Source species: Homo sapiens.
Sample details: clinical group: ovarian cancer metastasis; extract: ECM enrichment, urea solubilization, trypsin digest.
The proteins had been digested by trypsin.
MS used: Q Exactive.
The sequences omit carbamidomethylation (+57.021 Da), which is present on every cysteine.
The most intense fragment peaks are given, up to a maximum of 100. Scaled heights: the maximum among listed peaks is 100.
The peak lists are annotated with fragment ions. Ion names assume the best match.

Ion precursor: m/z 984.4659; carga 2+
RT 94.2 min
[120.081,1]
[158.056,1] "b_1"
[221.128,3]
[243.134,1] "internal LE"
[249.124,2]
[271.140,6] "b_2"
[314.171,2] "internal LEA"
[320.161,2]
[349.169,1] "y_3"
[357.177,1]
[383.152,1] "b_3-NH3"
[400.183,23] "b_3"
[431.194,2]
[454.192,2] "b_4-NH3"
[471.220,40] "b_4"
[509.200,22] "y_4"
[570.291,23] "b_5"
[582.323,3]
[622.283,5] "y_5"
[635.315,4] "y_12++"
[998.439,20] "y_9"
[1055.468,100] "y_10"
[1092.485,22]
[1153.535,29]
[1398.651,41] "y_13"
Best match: [+43.0058]-NLEAVETLGSTSTICSDK
Estimated confidence: 90%
Could also be: none close
Molecular formula: C79H134N22O34S; Calculated monoisotopic mass: 1966.9154 Da; Mass error: +1.0 ppm; Intensity explained: 82%; Measured neutral mass: 1966.917 Da